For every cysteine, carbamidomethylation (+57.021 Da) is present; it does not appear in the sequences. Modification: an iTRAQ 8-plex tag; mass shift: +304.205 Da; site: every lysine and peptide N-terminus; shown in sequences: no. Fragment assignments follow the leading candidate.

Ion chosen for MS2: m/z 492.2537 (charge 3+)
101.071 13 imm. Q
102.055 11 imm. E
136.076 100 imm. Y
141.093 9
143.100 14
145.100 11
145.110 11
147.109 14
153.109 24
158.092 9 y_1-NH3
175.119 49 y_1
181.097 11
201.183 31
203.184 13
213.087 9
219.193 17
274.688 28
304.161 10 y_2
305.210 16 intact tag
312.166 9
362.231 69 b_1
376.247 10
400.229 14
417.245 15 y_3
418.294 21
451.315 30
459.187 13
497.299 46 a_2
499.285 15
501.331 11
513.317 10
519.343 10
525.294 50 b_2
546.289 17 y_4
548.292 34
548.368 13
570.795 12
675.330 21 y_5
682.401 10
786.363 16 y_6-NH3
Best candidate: GYFQEEIER
Posterior probability: 0.99
Formula: C59[13C]7H99N16[15N]O21
Calculated monoisotopic mass: 1473.7407 Da
Mass error: -0.9 ppm
Share of listed intensity explained: 52%
Bonds covered: 7 of 8
Species: Microcystis aeruginosa
Residues the ladder does not order: F3-Q4

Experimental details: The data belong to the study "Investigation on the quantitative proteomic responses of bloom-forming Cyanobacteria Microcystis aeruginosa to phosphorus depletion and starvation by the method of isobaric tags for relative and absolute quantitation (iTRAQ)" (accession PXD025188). The origin of the sample is Microcystis aeruginosa. Conditions of this sample: strain: FACHB-905; material: cells; medium: BG-11 with varied phosphorus; time: 7 days; mixed conditions: phosphorus 5.4 mg/L (2 replicates), 0.054 mg/L (3 replicates), 0 mg/L (3 replicates); fraction: SCX fraction 5. enzyme=trypsin. The peptide ions were fragmented by HCD; the mass spectrometer was Q Exactive HF.